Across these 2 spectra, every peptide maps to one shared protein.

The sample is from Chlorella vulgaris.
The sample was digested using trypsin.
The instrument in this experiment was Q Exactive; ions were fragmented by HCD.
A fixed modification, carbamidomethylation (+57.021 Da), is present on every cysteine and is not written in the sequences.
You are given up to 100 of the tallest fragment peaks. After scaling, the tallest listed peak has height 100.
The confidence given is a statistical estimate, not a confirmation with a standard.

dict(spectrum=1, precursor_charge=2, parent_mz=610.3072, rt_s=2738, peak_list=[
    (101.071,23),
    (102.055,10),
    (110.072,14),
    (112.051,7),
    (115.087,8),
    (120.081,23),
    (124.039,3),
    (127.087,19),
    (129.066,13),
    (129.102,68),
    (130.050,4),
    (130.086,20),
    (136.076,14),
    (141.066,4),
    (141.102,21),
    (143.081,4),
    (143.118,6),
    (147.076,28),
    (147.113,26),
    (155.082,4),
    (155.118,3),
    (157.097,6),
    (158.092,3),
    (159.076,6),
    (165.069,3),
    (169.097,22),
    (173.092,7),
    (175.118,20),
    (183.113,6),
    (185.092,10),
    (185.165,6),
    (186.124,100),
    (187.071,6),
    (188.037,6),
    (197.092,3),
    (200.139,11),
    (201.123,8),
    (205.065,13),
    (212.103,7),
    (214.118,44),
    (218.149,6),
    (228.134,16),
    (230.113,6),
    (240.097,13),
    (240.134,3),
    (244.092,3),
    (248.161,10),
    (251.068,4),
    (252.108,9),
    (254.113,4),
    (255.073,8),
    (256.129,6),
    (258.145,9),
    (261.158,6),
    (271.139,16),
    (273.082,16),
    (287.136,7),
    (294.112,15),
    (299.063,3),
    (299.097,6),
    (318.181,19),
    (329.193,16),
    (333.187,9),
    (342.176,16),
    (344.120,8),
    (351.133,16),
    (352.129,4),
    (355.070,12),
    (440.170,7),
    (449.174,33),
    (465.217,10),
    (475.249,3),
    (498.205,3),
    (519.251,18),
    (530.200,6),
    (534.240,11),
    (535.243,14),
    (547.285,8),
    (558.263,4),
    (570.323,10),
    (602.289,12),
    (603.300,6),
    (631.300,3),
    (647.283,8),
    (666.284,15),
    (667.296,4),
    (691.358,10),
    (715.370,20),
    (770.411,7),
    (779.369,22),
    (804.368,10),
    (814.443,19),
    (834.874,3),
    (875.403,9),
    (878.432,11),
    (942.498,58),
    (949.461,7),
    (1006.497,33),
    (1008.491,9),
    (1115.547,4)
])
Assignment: NVGAVLM[Oxidation]GEGTR - 99%
What each peak is:
175.118  y1
333.187  y3
519.251  y5
666.284  y6
779.369  y7
878.432  y8
1006.497  y10
214.118  b2
271.139  b3
342.176  b4
158.092  y1-NH3
602.289  y6-CH4SO
715.370  y7-CH4SO
814.443  y8-CH4SO
942.498  y10-CH4SO
197.092  b2-NH3
254.113  b3-NH3
186.124  a2
228.134  int. VGA
244.092  int. GEG
102.055  immonium E

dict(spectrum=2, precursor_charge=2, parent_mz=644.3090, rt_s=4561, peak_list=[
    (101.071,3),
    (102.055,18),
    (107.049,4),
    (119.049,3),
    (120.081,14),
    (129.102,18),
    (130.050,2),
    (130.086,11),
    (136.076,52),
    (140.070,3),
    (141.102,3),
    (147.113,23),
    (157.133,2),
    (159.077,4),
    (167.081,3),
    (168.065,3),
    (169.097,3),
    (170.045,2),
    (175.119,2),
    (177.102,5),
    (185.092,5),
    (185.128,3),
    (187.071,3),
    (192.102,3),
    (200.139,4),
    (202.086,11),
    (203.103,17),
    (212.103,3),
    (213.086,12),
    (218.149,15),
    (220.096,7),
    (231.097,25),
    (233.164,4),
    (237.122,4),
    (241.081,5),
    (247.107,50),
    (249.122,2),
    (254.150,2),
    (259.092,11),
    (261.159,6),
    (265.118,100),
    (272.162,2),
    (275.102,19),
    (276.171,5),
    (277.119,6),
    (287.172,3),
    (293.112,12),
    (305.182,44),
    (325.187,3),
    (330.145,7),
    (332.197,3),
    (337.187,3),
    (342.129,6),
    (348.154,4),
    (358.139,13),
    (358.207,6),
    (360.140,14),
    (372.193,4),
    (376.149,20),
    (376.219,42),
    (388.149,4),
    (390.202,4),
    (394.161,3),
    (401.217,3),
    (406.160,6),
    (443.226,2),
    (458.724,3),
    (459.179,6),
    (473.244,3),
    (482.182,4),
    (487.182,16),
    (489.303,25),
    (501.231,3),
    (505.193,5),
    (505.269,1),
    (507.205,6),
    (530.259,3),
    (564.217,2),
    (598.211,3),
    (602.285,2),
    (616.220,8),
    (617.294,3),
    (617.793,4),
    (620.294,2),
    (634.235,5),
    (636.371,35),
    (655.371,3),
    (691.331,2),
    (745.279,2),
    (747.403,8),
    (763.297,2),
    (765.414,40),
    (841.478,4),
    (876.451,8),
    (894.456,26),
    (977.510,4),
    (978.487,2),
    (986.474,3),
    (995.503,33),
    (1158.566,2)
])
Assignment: EYTEEFLASAK - 99%
What each peak is:
147.113  y1
218.149  y2
305.182  y3
376.219  y4
489.303  y5
636.371  y6
765.414  y7
894.456  y8
995.503  y9
1158.566  y10
293.112  b2
394.161  b3
129.102  y1-H2O
130.086  y1-NH3
200.139  y2-H2O
287.172  y3-H2O
358.207  y4-H2O
747.403  y7-H2O
876.451  y8-H2O
275.102  b2-H2O
376.149  b3-H2O
505.193  b4-H2O
634.235  b5-H2O
102.055  a1
265.118  a2
157.133  int. LA-CO
159.077  int. AS
185.128  int. LA
203.103  int. TE-CO
213.086  int. TE-H2O
231.097  int. TE
233.164  int. FL-CO
241.081  int. EE-H2O
249.122  int. EF-CO
254.150  int. LAS-H2O
259.092  int. EE
261.159  int. FL
272.162  int. LAS
277.119  int. EF
332.197  int. FLA
342.129  int. TEE-H2O
360.140  int. TEE
372.193  int. EFL-H2O
388.149  int. EEF-H2O
390.202  int. EFL
406.160  int. EEF
507.205  int. TEEF
120.081  immonium F
136.076  immonium Y

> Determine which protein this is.
ATP synthase subunit alpha, chloroplastic (atpA, P56294).

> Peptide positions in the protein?
NVGAVLMGEGTR (71-82), EYTEEFLASAK (496-506).

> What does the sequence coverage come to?
5% coverage, from 23 of 506 residues.